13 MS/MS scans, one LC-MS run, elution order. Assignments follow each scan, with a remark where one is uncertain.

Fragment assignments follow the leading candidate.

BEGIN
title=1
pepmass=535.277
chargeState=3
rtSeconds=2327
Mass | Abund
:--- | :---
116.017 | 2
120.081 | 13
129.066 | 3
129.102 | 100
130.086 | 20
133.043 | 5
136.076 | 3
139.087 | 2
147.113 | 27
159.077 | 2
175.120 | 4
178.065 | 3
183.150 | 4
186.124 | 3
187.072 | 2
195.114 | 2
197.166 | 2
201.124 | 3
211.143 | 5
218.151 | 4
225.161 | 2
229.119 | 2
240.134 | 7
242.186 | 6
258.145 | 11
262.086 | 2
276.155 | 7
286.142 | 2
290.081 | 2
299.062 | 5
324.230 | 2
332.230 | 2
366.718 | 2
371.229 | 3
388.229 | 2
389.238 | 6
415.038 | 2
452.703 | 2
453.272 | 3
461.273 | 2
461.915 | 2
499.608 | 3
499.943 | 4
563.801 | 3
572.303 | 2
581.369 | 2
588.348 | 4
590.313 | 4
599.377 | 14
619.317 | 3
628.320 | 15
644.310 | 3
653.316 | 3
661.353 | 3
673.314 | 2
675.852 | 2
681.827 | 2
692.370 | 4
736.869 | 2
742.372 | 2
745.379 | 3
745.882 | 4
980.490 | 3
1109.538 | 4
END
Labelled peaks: 147.113 y(1) +K | 276.155 y(2) +E | 389.238 y(3) +L | 599.377 y(5) +PL | 681.827 y(10)(2+) | 242.186 b(2) +LK | 371.229 b(3) +E | 129.102 y(1)-18 | 130.086 y(1)-17 | 258.145 y(2)-18 | 581.369 y(5)-18 | 673.314 y(10)-17(2+) | 736.869 y(11)-18(2+) | 225.161 b(2)-17 | 324.230 internal-PLL | 453.272 internal-PLLE | 133.043 Imm-C(cam)
First choice: LKEC(cam)C(cam)EK(cam)PLLEK
Assignment confidence: low
Also possible: LKEC(cam)C(cam)E(cam)KPLLEK - very low

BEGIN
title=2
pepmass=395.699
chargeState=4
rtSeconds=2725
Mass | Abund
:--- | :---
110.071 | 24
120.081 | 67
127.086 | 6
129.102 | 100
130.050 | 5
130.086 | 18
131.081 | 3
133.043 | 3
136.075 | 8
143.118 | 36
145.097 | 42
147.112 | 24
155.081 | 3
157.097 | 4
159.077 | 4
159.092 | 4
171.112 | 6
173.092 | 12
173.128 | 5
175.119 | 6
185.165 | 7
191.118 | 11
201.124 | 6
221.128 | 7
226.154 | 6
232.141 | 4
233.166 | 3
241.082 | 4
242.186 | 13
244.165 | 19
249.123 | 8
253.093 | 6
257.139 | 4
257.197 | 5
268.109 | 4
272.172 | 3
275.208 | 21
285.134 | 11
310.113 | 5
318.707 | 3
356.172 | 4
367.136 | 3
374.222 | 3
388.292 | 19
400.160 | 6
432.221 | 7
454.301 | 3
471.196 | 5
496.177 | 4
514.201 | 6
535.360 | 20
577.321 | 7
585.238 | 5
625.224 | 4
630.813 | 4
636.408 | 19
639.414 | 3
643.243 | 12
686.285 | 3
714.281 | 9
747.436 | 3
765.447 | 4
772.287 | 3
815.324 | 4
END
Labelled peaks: 147.112 y(1) +K | 275.208 y(2) +K | 388.292 y(3) +L | 535.360 y(4) +F | 636.408 y(5) +T | 318.707 y(5)(2+) | 765.447 y(6) +E | 630.813 y(10)(2+) | 173.092 b(2) +TA | 686.285 b(6) | 815.324 b(7) +E | 129.102 y(1)-18 | 130.086 y(1)-17 | 257.197 y(2)-18 | 747.436 y(6)-18 | 374.222 y(6)-18(2+) | 155.081 b(2)-18 | 145.097 a(2) | 221.128 internal-TF-28 | 242.186 internal-LK | 249.123 internal-TF | 253.093 internal-HD | 257.139 internal-FH-28 | 285.134 internal-FH | 356.172 internal-AFH | 367.136 internal-HDN | 400.160 internal-FHD | 471.196 internal-AFHD | 496.177 internal-HDNE | 514.201 internal-FHDN | 110.071 Imm-H | 120.081 Imm-F
First choice: TAFHDNEETFLKK
Assignment confidence: very high
Formula: C71H106N18O23 | Species: Homo sapiens | Residues whose order the peaks leave open: T1-A2, H4-N6

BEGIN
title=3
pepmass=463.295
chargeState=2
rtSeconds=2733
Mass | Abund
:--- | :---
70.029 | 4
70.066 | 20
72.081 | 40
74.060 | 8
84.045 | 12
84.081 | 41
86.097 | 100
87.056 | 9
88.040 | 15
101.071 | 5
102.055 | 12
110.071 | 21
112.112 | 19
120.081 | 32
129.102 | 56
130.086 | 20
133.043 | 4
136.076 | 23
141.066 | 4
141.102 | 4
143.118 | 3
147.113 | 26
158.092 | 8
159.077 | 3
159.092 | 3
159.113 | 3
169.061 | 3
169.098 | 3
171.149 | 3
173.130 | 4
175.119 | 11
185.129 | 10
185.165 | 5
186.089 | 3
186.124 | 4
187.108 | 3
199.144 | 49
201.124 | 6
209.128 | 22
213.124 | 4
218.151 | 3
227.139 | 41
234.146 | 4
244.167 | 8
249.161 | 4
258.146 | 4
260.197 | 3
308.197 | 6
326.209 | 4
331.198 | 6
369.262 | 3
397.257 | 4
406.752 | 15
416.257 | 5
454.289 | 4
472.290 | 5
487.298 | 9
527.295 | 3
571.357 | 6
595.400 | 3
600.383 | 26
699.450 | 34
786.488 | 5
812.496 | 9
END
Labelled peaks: 147.113 y(1) +K | 234.146 y(2) +S | 331.198 y(3) +P | 487.298 y(4) +R | 600.383 y(5) +I | 699.450 y(6) +V | 786.488 y(7) +S | 227.139 b(2) +(+26)-IS | 326.209 b(3) +V | 595.400 b(5) +IR | 129.102 y(1)-18 | 130.086 y(1)-17 | 209.128 b(2)-18 | 308.197 b(3)-18 | 112.112 a(1) | 199.144 a(2) | 454.289 precursor-18(2+) | 159.113 internal-SV-28 | 169.098 internal-SV-18 | 187.108 internal-SV | 369.262 internal-VIR | 70.066 Imm-P | 72.081 Imm-V | 84.081 Imm-K-17 | 86.097 Imm-L/I
First choice: (+26)-ISVIRPSK
Assignment confidence: low

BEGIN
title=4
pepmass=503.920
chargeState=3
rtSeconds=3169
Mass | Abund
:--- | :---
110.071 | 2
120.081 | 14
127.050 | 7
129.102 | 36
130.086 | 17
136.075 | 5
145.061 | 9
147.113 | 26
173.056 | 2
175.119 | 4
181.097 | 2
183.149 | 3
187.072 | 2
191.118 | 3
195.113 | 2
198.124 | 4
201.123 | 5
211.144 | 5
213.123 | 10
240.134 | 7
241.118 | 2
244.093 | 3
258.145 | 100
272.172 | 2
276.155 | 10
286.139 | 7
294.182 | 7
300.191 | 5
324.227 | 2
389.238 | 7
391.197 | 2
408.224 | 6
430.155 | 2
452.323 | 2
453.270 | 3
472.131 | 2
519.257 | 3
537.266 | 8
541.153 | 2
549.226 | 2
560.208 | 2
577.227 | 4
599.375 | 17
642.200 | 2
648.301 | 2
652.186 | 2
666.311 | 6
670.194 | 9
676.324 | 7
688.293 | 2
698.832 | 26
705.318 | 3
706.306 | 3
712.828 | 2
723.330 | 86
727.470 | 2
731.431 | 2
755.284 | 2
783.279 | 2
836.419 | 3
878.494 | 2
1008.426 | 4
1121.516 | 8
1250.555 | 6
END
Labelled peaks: 147.113 y(1) +K | 391.197 y(7)(2+) | 258.145 b(2) +KE | 1250.555 b(11) | 129.102 y(1)-18 | 130.086 y(1)-17 | 240.134 b(2)-18 | 241.118 b(2)-17
First choice: KEEKVDELC(triox)GALK
Assignment confidence: very low
Also possible: GENEKTM(ox)DKALEK with an M+1 precursor - very low

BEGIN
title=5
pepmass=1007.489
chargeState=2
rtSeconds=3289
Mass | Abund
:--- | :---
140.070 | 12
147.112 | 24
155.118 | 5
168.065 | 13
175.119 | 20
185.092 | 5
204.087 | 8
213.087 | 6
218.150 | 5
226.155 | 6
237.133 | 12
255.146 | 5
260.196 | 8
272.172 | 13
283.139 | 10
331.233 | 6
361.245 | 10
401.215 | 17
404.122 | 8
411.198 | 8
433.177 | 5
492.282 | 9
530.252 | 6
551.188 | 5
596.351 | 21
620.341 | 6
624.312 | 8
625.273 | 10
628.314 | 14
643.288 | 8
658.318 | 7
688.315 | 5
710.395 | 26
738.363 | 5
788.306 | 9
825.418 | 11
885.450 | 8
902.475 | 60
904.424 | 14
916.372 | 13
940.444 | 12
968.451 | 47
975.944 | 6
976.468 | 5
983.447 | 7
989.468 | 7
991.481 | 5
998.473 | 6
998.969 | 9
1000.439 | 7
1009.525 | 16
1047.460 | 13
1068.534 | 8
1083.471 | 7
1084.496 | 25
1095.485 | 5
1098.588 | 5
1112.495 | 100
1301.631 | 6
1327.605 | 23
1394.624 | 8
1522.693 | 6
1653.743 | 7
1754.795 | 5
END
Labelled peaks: 147.112 y(1) +K | 260.196 y(2) +L | 361.245 y(3) +T | 492.282 y(4) +M | 620.341 y(5) +Q | 902.475 y(8) +PGQ | 1098.588 y(10) +PV | 788.306 b(7) | 916.372 b(8) +Q | 1112.495 b(10) +PV | 1394.624 b(13) +PGQ | 1522.693 b(14) +Q | 1653.743 b(15) +M | 1754.795 b(16) +T | 885.450 y(8)-17 | 1095.485 b(10)-17 | 625.273 b(12)-17(2+) | 1084.496 a(10) | 998.473 precursor-18(2+) | 998.969 precursor-17(2+) | 283.139 internal-PGQ | 411.198 internal-PGQQ | 643.288 internal-PGQQMT
First choice: (fo)-SGQSEDRQPVPGQQMTLK
Assignment confidence: very low
Also possible: SGQS(fo)EDRQPVPGQQMTLK - very low; S(fo)GQSEDRQPVPGQQMTLK - very low

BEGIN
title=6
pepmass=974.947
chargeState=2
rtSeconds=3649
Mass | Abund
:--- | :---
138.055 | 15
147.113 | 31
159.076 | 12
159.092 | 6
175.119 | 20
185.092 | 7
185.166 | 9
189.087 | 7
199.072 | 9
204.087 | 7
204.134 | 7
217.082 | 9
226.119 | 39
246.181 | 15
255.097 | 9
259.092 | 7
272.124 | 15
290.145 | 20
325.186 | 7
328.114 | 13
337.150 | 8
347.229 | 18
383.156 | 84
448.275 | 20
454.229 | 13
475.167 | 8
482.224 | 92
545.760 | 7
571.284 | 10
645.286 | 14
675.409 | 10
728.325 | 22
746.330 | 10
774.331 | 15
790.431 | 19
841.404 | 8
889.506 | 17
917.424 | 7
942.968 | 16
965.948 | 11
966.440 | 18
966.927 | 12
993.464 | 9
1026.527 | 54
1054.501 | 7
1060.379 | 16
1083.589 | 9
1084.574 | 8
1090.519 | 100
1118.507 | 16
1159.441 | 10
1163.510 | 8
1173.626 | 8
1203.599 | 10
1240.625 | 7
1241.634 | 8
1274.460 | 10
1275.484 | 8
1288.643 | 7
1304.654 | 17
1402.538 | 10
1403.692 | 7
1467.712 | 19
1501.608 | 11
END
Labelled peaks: 147.113 y(1) +K | 246.181 y(2) +V | 347.229 y(3) +T | 448.275 y(4) +T | 675.409 y(6) +QV | 790.431 y(7) +D | 889.506 y(8) +V | 1173.626 y(10) +FH | 1288.643 y(11) +D | 917.424 y(15)(2+) | 217.082 b(2) +DT | 475.167 b(4) +EE | 1060.379 b(8) | 1402.538 b(11) +VDQ | 1501.608 b(12) +V | 199.072 b(2)-18 | 328.114 b(3)-18 | 189.087 a(2)
First choice: DTEEE(cam)DFHVDQVTTVK
Assignment confidence: low
Also possible: DTEEEDFH(cam)VDQVTTVK - very low; DTEEED(cam)FHVDQVTTVK - very low

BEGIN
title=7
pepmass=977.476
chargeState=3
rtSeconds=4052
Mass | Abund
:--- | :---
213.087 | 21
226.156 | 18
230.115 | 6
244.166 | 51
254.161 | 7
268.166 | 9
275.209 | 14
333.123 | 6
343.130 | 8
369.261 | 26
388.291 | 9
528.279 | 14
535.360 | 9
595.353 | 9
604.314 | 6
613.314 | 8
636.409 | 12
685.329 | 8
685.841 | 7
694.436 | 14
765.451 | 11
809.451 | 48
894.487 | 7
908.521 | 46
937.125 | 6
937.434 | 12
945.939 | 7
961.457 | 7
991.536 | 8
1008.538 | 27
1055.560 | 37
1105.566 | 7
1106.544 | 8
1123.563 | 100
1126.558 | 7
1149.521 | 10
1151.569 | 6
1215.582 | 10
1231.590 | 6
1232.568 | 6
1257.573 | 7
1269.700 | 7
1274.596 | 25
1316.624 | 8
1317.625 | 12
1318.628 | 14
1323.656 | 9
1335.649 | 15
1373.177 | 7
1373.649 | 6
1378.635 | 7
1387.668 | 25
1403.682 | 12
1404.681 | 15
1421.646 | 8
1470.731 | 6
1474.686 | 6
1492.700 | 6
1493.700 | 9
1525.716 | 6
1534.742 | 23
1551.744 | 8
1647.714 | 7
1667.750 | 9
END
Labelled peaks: -
First choice: no peptide assigned

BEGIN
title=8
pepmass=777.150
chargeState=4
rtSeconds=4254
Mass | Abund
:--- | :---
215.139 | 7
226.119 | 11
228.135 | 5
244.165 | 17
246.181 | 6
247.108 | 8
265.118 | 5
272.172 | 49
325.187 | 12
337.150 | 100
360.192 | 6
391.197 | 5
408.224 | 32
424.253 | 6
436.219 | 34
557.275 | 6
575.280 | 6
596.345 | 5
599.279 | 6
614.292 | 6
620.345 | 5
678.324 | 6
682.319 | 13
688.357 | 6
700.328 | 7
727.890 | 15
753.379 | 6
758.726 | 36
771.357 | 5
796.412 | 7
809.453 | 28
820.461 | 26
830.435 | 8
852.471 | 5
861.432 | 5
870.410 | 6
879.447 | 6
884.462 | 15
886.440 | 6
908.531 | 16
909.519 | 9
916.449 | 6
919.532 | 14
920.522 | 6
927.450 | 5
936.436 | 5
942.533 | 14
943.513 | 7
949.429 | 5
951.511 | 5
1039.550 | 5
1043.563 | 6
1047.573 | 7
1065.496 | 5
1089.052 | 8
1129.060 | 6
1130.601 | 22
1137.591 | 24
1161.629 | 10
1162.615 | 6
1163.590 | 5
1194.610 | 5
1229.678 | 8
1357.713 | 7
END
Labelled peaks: 246.181 y(2) +VK | 620.345 y(5) +TC(cam)L | 820.461 y(7) +SL | 919.532 y(8) +V | 1047.573 y(9) +Q | 1161.629 y(10) +N | 1194.610 y(20)(2+) | 830.435 y(21)(3+) +T | 916.449 b(23)(3+) | 1129.060 y(19)-18(2+) | 1162.615 y(20)-64(2+) | 337.150 b(3)-18 | 436.219 b(4)-18 | 599.279 b(5)-18 | 700.328 b(6)-18 | 325.187 internal-PQV | 391.197 internal-QVY
First choice: EPQVYTLPPSREEM(ox)TK(ac)NQVSLTC(cam)LVK
Assignment confidence: very low

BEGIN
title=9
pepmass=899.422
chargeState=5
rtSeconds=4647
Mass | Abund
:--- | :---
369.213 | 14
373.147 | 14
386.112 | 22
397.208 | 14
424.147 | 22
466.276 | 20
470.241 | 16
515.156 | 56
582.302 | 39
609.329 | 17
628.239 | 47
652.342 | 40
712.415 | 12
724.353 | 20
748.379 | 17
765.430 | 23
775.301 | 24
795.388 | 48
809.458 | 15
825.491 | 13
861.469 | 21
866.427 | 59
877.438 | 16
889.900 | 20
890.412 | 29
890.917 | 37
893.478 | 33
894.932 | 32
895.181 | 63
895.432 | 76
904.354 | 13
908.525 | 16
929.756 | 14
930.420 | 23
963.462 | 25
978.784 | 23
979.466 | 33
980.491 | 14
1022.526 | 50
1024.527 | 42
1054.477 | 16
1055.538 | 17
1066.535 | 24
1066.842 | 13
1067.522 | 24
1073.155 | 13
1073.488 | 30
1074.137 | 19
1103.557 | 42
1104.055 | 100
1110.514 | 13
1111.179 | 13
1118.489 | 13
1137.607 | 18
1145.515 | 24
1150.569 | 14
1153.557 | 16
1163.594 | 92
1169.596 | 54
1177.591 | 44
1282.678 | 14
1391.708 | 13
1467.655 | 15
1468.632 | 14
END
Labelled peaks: 609.329 y(5) | 724.353 y(6) +D | 795.388 y(7) +A | 866.427 y(8) +A | 1066.535 y(10) +SL | 1163.594 y(11) +P | 582.302 y(11)(2+) | 1391.708 y(13) +DL | 1467.655 b(24)(2+) | 978.784 b(24)(3+) | 1073.155 b(27)(3+) +PAD | 369.213 internal-PSLA | 397.208 internal-PADL | 1073.488 b(27)(3+) 13C
First choice: LKEC(triox)C(cam)EKPLLEKSHC(cam)IAEVENDEMPADLPSLAADFVESK
Assignment confidence: very low

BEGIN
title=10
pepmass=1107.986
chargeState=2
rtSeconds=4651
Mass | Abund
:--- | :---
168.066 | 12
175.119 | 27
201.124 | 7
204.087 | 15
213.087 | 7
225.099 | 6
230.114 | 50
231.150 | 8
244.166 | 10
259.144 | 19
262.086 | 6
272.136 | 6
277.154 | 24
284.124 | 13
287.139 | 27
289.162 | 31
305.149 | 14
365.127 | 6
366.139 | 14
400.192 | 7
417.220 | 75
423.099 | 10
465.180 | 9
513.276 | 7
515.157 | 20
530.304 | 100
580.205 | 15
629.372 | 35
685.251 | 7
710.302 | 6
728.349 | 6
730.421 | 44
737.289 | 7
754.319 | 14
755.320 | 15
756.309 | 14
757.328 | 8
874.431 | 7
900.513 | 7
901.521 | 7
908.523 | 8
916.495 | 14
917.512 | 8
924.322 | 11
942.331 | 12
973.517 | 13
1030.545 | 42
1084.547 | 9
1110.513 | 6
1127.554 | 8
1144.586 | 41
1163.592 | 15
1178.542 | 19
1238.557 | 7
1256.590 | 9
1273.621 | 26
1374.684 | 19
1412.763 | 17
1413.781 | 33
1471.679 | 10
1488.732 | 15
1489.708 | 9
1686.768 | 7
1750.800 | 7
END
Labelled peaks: 175.119 y(1) +R | 289.162 y(2) +N | 417.220 y(3) +Q | 530.304 y(4) +I | 629.372 y(5) +V | 730.421 y(6) +T | 916.495 y(7) +W | 973.517 y(8) +G | 1030.545 y(9) +G | 1144.586 y(10) +N | 1273.621 y(11) +E | 1374.684 y(12) +T | 1488.732 y(13) +N | 1750.800 y(15) +DM(ox) | 305.149 b(2) +(ac)-VY | 465.180 b(3) +C(cam) | 580.205 b(4) +D | 942.331 b(7) +M(ox)NT | 272.136 y(2)-17 | 400.192 y(3)-17 | 513.276 y(4)-17 | 1127.554 y(10)-17 | 1256.590 y(11)-17 | 1471.679 y(13)-17 | 287.139 b(2)-18 | 924.322 b(7)-18 | 277.154 a(2) | 201.124 internal-TV | 262.086 internal-M(ox)N | 423.099 internal-C(cam)DM(ox)
First choice: (ac)-VYC(cam)DM(ox)NTENGGWTVIQNR
Assignment confidence: high
Formula: C92H139N27O33S2 | Species: Homo sapiens | Residues whose order the peaks leave open: V1-Y2

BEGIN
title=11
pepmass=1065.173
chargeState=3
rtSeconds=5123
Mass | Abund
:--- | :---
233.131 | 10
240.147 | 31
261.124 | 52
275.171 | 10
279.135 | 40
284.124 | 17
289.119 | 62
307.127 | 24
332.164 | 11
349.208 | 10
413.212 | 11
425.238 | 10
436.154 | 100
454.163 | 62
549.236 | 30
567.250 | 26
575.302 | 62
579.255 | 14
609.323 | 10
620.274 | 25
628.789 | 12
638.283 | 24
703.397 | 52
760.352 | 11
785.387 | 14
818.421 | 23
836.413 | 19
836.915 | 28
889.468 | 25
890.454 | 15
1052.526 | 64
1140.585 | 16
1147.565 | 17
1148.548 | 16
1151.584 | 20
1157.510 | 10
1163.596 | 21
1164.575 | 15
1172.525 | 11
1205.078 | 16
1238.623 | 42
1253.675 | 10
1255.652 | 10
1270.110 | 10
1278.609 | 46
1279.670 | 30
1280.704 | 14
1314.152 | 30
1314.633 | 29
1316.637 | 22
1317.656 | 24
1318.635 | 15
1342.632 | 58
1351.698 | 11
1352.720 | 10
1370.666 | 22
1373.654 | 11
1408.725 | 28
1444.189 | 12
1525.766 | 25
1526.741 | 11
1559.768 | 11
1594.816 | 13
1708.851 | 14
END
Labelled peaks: 349.208 y(3) +TTK | 575.302 y(5) +PE | 703.397 y(6) +K | 818.421 y(7) +D | 889.468 y(8) +A | 1052.526 y(9) +Y | 1151.584 y(10) +V | 1238.623 y(11) +S | 1351.698 y(12) +L | 1408.725 y(13) +G | 1594.816 y(14) +W | 1708.851 y(15) +N | 1147.565 y(20)(2+) | 1205.078 y(21)(2+) +D | 1278.609 y(22)(2+) +F | 1314.152 y(23)(2+) +A | 1370.666 y(24)(2+) +L | 1444.189 y(25)(2+) +M(ox) | 307.127 b(2) +(ac)-TY | 454.163 b(3) +M(ox) | 567.250 b(4) +L | 638.283 b(5) +A | 1270.110 y(22)-17(2+) | 289.119 b(2)-18 | 436.154 b(3)-18 | 549.236 b(4)-18 | 620.274 b(5)-18 | 279.135 a(2) | 233.131 internal-M(ox)L-28 | 261.124 internal-M(ox)L | 332.164 internal-M(ox)LA
First choice: (ac)-TYM(ox)LAFDVNDEKNWGLSVYADKPETTK
Assignment confidence: high
Formula: C143H213N33O48S | Species: Homo sapiens | Residues whose order the peaks leave open: T1-Y2, V8-K12, P23-E24, T25-K27

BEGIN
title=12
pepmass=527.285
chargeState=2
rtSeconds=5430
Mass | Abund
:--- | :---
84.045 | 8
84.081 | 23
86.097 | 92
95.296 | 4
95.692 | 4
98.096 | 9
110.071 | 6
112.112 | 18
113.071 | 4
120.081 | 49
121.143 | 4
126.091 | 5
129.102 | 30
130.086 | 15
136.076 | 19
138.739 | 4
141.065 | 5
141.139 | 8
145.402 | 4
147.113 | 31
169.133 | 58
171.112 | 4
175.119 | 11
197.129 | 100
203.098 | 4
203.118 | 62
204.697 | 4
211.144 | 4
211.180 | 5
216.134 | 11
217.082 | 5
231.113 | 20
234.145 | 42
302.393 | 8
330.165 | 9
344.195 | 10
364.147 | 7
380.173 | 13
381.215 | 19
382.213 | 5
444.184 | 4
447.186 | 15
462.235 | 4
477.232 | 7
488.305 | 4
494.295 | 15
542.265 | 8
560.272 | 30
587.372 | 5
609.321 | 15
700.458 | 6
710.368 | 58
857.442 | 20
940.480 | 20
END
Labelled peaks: 147.113 y(1) +K | 234.145 y(2) +S | 381.215 y(3) +F | 494.295 y(4) +L | 609.321 y(5) +D | 710.368 y(6) +T | 857.442 y(7) +F | 197.129 b(2) +(+26)-LG | 344.195 b(3) +F | 560.272 b(5) +TD | 129.102 y(1)-18 | 130.086 y(1)-17 | 216.134 y(2)-18 | 542.265 b(5)-18 | 112.112 a(1) | 169.133 a(2) | 217.082 internal-TD | 330.165 internal-TDL | 364.147 internal-FTD | 477.232 internal-FTDL | 84.081 Imm-K-17 | 86.097 Imm-L/I | 120.081 Imm-F
First choice: (+26)-LGFTDLFSK
Assignment confidence: moderate

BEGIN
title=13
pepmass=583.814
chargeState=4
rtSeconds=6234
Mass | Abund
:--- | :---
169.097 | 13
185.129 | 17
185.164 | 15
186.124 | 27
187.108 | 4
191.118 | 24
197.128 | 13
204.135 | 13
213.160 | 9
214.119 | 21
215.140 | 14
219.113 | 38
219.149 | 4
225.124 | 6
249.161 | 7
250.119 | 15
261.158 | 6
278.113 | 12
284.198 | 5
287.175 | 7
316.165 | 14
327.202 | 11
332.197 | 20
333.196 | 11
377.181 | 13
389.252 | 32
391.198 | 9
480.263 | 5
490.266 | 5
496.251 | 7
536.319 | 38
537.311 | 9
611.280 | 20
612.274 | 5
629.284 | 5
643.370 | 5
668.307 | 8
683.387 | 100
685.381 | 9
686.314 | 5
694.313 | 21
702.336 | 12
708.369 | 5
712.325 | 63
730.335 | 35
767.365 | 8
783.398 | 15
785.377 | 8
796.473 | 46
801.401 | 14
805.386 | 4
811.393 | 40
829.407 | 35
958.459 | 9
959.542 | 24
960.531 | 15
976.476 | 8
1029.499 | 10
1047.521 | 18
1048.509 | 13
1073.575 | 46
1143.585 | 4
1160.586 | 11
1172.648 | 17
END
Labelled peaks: 204.135 y(2) +GK | 389.252 y(3) +K(cam) | 536.319 y(4) +F | 683.387 y(5) +F | 796.473 y(6) +I | 959.542 y(7) +Y | 1073.575 y(8) +N | 1172.648 y(9) +V | 643.370 y(10)(2+) +L | 629.284 b(5) | 730.335 b(6) +T | 829.407 b(7) +V | 976.476 b(8) +F | 1047.521 b(9) +A | 1160.586 b(10) +L | 186.124 y(2)-18 | 187.108 y(2)-17 | 225.124 b(2)-18 | 496.251 b(4)-18 | 611.280 b(5)-18 | 712.325 b(6)-18 | 811.393 b(7)-18 | 958.459 b(8)-18 | 1029.499 b(9)-18 | 215.140 a(2) | 185.129 internal-AL | 185.164 internal-LV-28 | 191.118 internal-FA-28 | 213.160 internal-LV | 214.119 internal-VN | 219.113 internal-FA | 250.119 internal-NY-28 | 261.158 internal-IF | 278.113 internal-NY | 284.198 internal-ALV | 327.202 internal-LVN | 332.197 internal-FAL | 333.196 internal-FK(cam) | 377.181 internal-VNY | 391.198 internal-NYI | 480.263 internal-FFK(cam) | 490.266 internal-LVNY
First choice: ELDRDTVFALVNYIFFK(cam)GK
Assignment confidence: moderate

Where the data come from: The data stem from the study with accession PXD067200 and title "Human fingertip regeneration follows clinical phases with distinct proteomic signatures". This sample is of Homo sapiens origin. Conditions of this sample: material: wound fluid; clinical group: fingertip amputation wound; treatment: silicone finger cap. Protease used: trypsin. Which instrument? Q Exactive HF.